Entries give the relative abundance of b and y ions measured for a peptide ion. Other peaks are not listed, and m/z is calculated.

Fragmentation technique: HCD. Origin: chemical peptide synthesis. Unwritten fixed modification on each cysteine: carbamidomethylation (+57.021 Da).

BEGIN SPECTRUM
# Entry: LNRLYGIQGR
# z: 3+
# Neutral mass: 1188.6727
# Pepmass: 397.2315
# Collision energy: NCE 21
| Mass | Height | label |
| --- | --- | --- |
| 175.119 | 3 | y1 |
| 180.603 | 6 | y3++ |
| 192.621 | 2 | b3++ |
| 228.134 | 2 | b2 |
| 232.140 | 21 | y2 |
| 237.145 | 8 | y4++ |
| 249.163 | 4 | b4++ |
| 265.656 | 3 | y5++ |
| 330.695 | 4 | b5++ |
| 347.188 | 3 | y6++ |
| 359.206 | 6 | b6++ |
| 360.199 | 100 | y3 |
| 384.235 | 7 | b3 |
| 415.748 | 4 | b7++ |
| 473.283 | 12 | y4 |
| 479.777 | 2 | b8++ |
| 481.780 | 18 | y8++ |
| 497.319 | 14 | b4 |
| 530.305 | 63 | y5 |
| 538.802 | 99 | y9++ |
| 660.383 | 12 | b5 |
| 693.368 | 10 | y6 |
| 717.404 | 52 | b6 |
| 830.488 | 9 | b7 |
END SPECTRUM

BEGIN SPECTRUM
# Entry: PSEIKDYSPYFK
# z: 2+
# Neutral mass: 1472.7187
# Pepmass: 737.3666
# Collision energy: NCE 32
| Mass | Height | label |
| --- | --- | --- |
| 147.113 | 63 | y1 |
| 185.092 | 33 | b2 |
| 294.181 | 72 | y2 |
| 314.135 | 100 | b3 |
| 427.219 | 38 | b4 |
| 457.245 | 13 | y3 |
| 509.248 | 8 | b9++ |
| 524.261 | 10 | y8++ |
| 554.297 | 68 | y4 |
| 555.314 | 23 | b5 |
| 580.803 | 10 | y9++ |
| 641.329 | 30 | y5 |
| 664.314 | 7 | b11++ |
| 670.341 | 10 | b6 |
| 688.840 | 34 | y11++ |
| 804.393 | 28 | y6 |
| 833.404 | 9 | b7 |
| 919.420 | 67 | y7 |
| 920.436 | 41 | b8 |
| 1047.515 | 51 | y8 |
| 1160.599 | 27 | y9 |
| 1180.552 | 18 | b10 |
| 1289.641 | 10 | y10 |
| 1376.673 | 9 | y11 |
END SPECTRUM

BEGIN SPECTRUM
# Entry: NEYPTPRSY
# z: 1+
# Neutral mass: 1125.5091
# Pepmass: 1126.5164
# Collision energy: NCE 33
| Mass | Height | label |
| --- | --- | --- |
| 244.093 | 21 | b2 |
| 407.156 | 26 | b3 |
| 504.209 | 3 | b4 |
| 522.267 | 26 | y4 |
| 605.257 | 3 | b5 |
| 720.367 | 26 | y6 |
| 858.410 | 12 | b7 |
| 883.431 | 100 | y7 |
| 945.442 | 6 | b8 |
END SPECTRUM

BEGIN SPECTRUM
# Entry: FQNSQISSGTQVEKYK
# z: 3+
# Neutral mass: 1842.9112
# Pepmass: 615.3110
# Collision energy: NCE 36
| Mass | Height | label |
| --- | --- | --- |
| 147.113 | 19 | y1 |
| 276.134 | 64 | b2 |
| 284.160 | 4 | y4++ |
| 310.176 | 28 | y2 |
| 390.177 | 15 | b3 |
| 438.271 | 35 | y3 |
| 448.248 | 4 | y7++ |
| 476.759 | 5 | y8++ |
| 477.209 | 12 | b4 |
| 520.275 | 17 | y9++ |
| 563.791 | 18 | y10++ |
| 567.314 | 49 | y4 |
| 605.268 | 18 | b5 |
| 620.333 | 6 | y11++ |
| 666.382 | 39 | y5 |
| 727.878 | 6 | y13++ |
| 784.899 | 11 | y14++ |
| 794.441 | 21 | y6 |
| 895.488 | 6 | y7 |
| 952.510 | 37 | y8 |
| 1039.542 | 50 | y9 |
| 1126.574 | 100 | y10 |
| 1239.658 | 31 | y11 |
END SPECTRUM

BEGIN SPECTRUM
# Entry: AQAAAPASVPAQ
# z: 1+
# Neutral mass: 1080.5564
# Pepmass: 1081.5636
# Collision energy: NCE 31
| Mass | Height | label |
| --- | --- | --- |
| 147.076 | 12 | y1 |
| 200.103 | 15 | b2 |
| 218.114 | 5 | y2 |
| 271.140 | 21 | b3 |
| 315.166 | 100 | y3 |
| 342.177 | 37 | b4 |
| 413.214 | 48 | b5 |
| 414.235 | 11 | y4 |
| 510.267 | 40 | b6 |
| 581.304 | 29 | b7 |
| 668.336 | 13 | b8 |
| 669.357 | 44 | y7 |
| 740.394 | 5 | y8 |
| 767.405 | 23 | b9 |
END SPECTRUM

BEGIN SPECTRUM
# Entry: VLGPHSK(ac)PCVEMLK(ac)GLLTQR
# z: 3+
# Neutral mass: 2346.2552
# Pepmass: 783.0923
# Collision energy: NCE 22
| Mass | Height | label |
| --- | --- | --- |
| 175.119 | 9 | y1 |
| 303.178 | 17 | y2 |
| 404.225 | 57 | y3 |
| 429.264 | 10 | y7++ |
| 485.806 | 8 | y8++ |
| 509.761 | 8 | b9++ |
| 517.309 | 37 | y4 |
| 551.326 | 11 | y9++ |
| 559.295 | 7 | b10++ |
| 615.847 | 3 | y10++ |
| 623.816 | 41 | b11++ |
| 630.393 | 16 | y5 |
| 687.415 | 100 | y6 |
| 689.336 | 35 | b12++ |
| 745.878 | 21 | b13++ |
| 761.430 | 13 | b7 |
| 793.923 | 4 | y13++ |
| 830.931 | 52 | b14++ |
| 857.520 | 46 | y7 |
| 859.442 | 32 | b15++ |
| 915.984 | 36 | b16++ |
| 970.604 | 19 | y8 |
| 972.526 | 24 | b17++ |
| 1018.514 | 4 | b9 |
| 1023.050 | 6 | b18++ |
| 1068.059 | 1 | y18++ |
| 1101.645 | 11 | y9 |
| 1117.582 | 7 | b10 |
| 1230.688 | 7 | y10 |
| 1246.625 | 8 | b11 |
| 1377.665 | 7 | b12 |
| 1490.749 | 6 | b13 |
END SPECTRUM

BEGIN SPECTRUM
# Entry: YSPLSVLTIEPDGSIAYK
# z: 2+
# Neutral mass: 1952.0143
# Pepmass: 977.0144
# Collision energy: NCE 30
| Mass | Height | label |
| --- | --- | --- |
| 147.113 | 15 | y1 |
| 251.103 | 5 | b2 |
| 310.176 | 18 | y2 |
| 348.155 | 3 | b3 |
| 381.213 | 22 | y3 |
| 461.239 | 11 | b4 |
| 494.297 | 10 | y4 |
| 548.271 | 6 | b5 |
| 638.351 | 33 | y6 |
| 647.340 | 10 | b6 |
| 760.424 | 5 | b7 |
| 850.430 | 100 | y8 |
| 851.967 | 10 | y16++ |
| 979.473 | 61 | y9 |
| 1092.557 | 37 | y10 |
| 1193.605 | 74 | y11 |
| 1306.689 | 63 | y12 |
| 1405.757 | 13 | y13 |
| 1492.789 | 17 | y14 |
END SPECTRUM

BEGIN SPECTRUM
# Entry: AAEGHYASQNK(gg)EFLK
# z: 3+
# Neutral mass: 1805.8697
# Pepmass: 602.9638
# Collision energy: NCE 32
| Mass | Height | label |
| --- | --- | --- |
| 143.081 | 89 | b2 |
| 147.113 | 100 | y1 |
| 204.136 | 3 | y3++ |
| 260.197 | 57 | y2 |
| 272.124 | 8 | b3 |
| 315.138 | 4 | b6++ |
| 329.146 | 3 | b4 |
| 350.656 | 4 | b7++ |
| 389.727 | 6 | y5++ |
| 394.172 | 7 | b8++ |
| 407.265 | 62 | y3 |
| 446.748 | 6 | y6++ |
| 466.204 | 36 | b5 |
| 536.308 | 84 | y4 |
| 554.293 | 7 | y8++ |
| 629.268 | 72 | b6 |
| 636.292 | 13 | b11++ |
| 671.344 | 5 | y10++ |
| 700.305 | 70 | b7 |
| 700.813 | 6 | b12++ |
| 739.873 | 35 | y11++ |
| 768.384 | 29 | y12++ |
| 774.347 | 10 | b13++ |
| 778.446 | 65 | y5 |
| 787.337 | 43 | b8 |
| 832.905 | 49 | y13++ |
| 868.424 | 44 | y14++ |
| 892.489 | 87 | y6 |
| 915.396 | 26 | b9 |
| 1020.547 | 11 | y7 |
| 1029.438 | 24 | b10 |
| 1107.579 | 33 | y8 |
| 1178.616 | 39 | y9 |
| 1341.680 | 22 | y10 |
END SPECTRUM